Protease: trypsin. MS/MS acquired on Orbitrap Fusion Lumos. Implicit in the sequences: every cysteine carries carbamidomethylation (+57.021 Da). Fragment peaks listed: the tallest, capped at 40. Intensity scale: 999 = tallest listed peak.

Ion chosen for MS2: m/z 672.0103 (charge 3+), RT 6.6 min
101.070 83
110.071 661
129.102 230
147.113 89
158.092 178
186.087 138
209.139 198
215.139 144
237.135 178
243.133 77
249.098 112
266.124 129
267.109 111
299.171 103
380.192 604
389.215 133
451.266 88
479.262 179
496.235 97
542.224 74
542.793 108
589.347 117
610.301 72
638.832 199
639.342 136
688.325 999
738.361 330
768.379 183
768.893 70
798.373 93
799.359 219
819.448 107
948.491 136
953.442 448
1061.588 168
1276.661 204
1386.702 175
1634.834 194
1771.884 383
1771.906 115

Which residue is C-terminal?
Lysine, i.e. K.

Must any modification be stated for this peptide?
The answer is no.

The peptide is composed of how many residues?
It contains 17 residues.

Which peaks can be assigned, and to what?
ion	m/z
y1+ +K	147.113
y3+ +NQ	389.215
y6+ +PSD	688.325
y8+ +HQ	953.442
y11+ +PLL	1276.661
y11++	638.832
y13++ +MQ	768.379
y14+ +V	1634.834
y15+ +H	1771.884
b2+ +IE	243.133
b3+ +H	380.192
b4+ +V	479.262
b5+ +M	610.301
b6+ +Q	738.361
b8+ +PL	948.491
b9+ +L	1061.588
y1-H2O+	129.102
y7-H2O+	798.373
y7-NH3+	799.359
y12-H2O+	1386.702
a2+	215.139
a4+	451.266
HV-CO internal	209.139
HV internal	237.135
EH-H2O internal	249.098
HQ internal	266.124
EH internal	267.109
HVMQ internal	496.235
PLLHQ internal	589.347
Q immonium	101.070
H immonium	110.071

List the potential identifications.
1. IEHVMQPLLHQPSDNQK | 99%

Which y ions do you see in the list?
y1, y3, y6, y8, y11, y13, y14 and y15.